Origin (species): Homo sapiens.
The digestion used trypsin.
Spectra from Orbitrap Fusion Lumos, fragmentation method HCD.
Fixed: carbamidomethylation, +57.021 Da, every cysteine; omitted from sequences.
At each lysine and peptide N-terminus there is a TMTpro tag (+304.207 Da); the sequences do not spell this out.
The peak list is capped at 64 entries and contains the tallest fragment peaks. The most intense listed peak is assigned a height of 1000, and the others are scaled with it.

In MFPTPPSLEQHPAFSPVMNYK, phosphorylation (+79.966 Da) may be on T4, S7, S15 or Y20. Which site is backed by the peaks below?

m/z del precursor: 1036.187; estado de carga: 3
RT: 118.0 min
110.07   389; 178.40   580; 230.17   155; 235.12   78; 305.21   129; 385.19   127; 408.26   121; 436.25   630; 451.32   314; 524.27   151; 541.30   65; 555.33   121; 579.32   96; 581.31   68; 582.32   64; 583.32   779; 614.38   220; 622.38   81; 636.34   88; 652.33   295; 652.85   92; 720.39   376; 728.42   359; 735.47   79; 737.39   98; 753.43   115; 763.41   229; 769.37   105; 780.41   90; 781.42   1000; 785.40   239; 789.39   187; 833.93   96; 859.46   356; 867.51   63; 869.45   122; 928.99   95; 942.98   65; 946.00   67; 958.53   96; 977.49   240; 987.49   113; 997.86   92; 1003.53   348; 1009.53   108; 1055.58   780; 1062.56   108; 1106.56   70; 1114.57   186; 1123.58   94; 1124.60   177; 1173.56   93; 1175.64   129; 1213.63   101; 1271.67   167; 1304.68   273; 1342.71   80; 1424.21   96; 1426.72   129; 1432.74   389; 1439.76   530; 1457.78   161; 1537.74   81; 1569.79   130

Position of the modification: S15. Written out: MFPTPPSLEQHPAFS[Phospho]PVMNYK. On the basis of y3 at 728.42, y4 at 859.46 and y6 at 1055.58, the site that fits is S15, not Y20. Agreement with b11^2 at 785.40, b9 at 1304.68 and b10 at 1432.74 is found for S15 but not for S7. Putting the modification on S15 matches b4 at 781.42, b9 at 1304.68 and b10 at 1432.74; putting it on T4 does not.

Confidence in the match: 99%
Matched peaks: immonium H at 110.07 | int(HP) at 235.12 | tag ion at 305.21 | a1 at 408.26 | b1 at 436.25 | y1 at 451.32 | int(PPSLE) at 524.27 | a2 at 555.33 | b2 at 583.32 | y2 at 614.38 | y8-H3PO4^2 at 636.34 | int(PPSLEQ) at 652.33 | y10-H3PO4^2 at 720.39 | y3 at 728.42 | a4 at 753.43 | b4-H2O at 763.41 | y10^2 at 769.37 | b4 at 781.42 | b11^2 at 785.40 | b12^2 at 833.93 | y4 at 859.46 | b13^2 at 869.45 | b14^2 at 942.98 | y5 at 958.53 | b15-H3PO4^2 at 977.49 | precursor-H3PO4^3 at 1003.53 | y6 at 1055.58 | b7 at 1062.56 | y17-H3PO4^2 at 1114.57 | y7-H3PO4 at 1124.60 | b8 at 1175.64 | y19-H3PO4^2 at 1213.63 | y8-H3PO4 at 1271.67 | b9 at 1304.68 | y9-H3PO4 at 1342.71 | b10 at 1432.74 | y10-H3PO4 at 1439.76 | y10 at 1537.74 | b11 at 1569.79